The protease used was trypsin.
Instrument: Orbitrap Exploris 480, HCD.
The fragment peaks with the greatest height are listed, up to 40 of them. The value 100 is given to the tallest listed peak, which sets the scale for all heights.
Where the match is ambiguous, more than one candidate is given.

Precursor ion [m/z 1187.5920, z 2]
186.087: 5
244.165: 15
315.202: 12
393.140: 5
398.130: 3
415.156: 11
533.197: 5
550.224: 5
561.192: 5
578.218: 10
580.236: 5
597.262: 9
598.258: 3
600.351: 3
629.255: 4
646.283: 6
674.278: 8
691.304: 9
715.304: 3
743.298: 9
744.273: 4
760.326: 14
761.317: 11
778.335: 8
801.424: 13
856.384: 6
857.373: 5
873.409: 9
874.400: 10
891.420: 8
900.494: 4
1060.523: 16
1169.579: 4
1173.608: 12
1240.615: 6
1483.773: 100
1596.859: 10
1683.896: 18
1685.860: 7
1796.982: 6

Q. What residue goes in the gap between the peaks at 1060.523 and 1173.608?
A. The spacing comes out at 113.085. That corresponds to leucine or isoleucine (L/I), residue mass 113.084.

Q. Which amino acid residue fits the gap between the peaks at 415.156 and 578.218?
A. The separation is 163.062, consistent with tyrosine (Y) at residue mass 163.063.

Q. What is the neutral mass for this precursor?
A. (m/z − 1.00728) × 2 = 2373.169 Da.

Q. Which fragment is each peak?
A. b2 186.087, y2 244.165, y3 315.202, internal NDY 393.140, b4-NH3 398.130, b4 415.156, a5 550.224, b5-NH3 561.192, b5 578.218, y5 600.351, b6-NH3 674.278, b6 691.304, b7-H2O 760.326, b7-NH3 761.317, b7 778.335, y8 801.424, b8-H2O 873.409, b8-NH3 874.400, b8 891.420, y9 900.494, y10 1060.523, y11 1173.608, y14 1483.773, y15 1596.859, y16 1683.896, y17 1796.982

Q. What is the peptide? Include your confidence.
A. NANDYLSLPNVIC(cam)VGGSWVAPK - 99%

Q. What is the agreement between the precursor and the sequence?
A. Since the calculated m/z is 1187.5966, the error works out to -3.9 ppm.

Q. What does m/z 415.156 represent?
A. m/z: 415.156 | Ion: b4 | Description: the first 4 residues (NAND), charge 1+

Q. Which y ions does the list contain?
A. y2, y3, y5, y8, y9, y10, y11, y14, y15, y16 and y17.